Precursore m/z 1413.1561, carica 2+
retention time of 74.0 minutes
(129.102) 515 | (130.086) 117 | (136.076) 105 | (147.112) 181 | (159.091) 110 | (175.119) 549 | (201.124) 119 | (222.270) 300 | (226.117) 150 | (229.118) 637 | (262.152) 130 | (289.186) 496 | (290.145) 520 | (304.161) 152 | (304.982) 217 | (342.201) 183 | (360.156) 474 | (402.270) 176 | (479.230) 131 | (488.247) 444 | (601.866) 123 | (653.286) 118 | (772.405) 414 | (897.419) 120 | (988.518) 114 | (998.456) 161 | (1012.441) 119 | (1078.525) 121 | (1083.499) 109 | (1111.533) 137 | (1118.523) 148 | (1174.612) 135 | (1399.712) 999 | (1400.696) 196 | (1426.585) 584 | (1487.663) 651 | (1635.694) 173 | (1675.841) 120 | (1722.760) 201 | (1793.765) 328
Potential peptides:
- VEMFFKDDANNDPQWSEEQLIAAK: fairly confident
Mods: none; Theoretical neutral mass: 2824.3014 Da; Error: -1.3 ppm; Neutral mass: 2824.298 Da; Order taken from the database: V1-E2, F4-D7, N10-D12, P13-Q14, S16-L20
Peak identities:
1399.712 → y12
229.118 → b2
1426.585 → b12
129.102 → y1-H2O
289.186 → y3
360.156 → b3
147.112 → y1
402.270 → y4
226.117 → int PQ
1174.612 → y10
897.419 → b7
1012.441 → b8
201.124 → a2
130.086 → y1-NH3
988.518 → y9
159.091 → imm. W
1083.499 → b9

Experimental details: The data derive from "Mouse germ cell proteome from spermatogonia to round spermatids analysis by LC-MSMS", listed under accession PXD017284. The sample comes from Mus musculus. Recorded for this sample: material: male germ cells; time: round spermatids; fraction: fraction 1. The proteins were cleaved with trypsin. Peptides were fragmented with HCD and the spectra were recorded on Q Exactive HF.